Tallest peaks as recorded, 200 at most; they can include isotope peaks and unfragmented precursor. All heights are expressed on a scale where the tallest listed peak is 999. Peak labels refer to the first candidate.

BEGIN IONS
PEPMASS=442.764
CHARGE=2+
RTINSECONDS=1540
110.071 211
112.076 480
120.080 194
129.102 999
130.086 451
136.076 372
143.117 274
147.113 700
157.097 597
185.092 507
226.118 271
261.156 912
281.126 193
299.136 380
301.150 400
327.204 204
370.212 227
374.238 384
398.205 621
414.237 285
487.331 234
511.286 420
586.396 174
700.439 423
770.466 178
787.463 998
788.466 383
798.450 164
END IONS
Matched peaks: 129.102 = y1-18 | 130.086 = y1-17 | 147.113 = y1 | 157.097 = a2 | 185.092 = b2 | 261.156 = y2 | 281.126 = b3-18 | 299.136 = b3 | 301.150 = int SNV | 327.204 = int NVL | 370.212 = a4 | 374.238 = y3 | 398.205 = b4 | 414.237 = int SNVL | 487.331 = y4 | 511.286 = b5 | 586.396 = y5 | 700.439 = y6 | 787.463 = y7 | 788.466 = y7+i
Matches: {"PSNVLINK": "high"}
Mods: none
Elemental formula: C39H69N11O12
Explained intensity: 82%
Backbone bonds with an ion: 7 of 7
From protein: Dual specificity mitogen-activated protein kinase kinase 3 (MAP2K3, P46734)
Location: 193-200
Organism: Homo sapiens
Residues whose order the peaks leave open: none

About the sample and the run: The origin of the sample is Homo sapiens. Digestion: trypsin. Frag. method: HCD.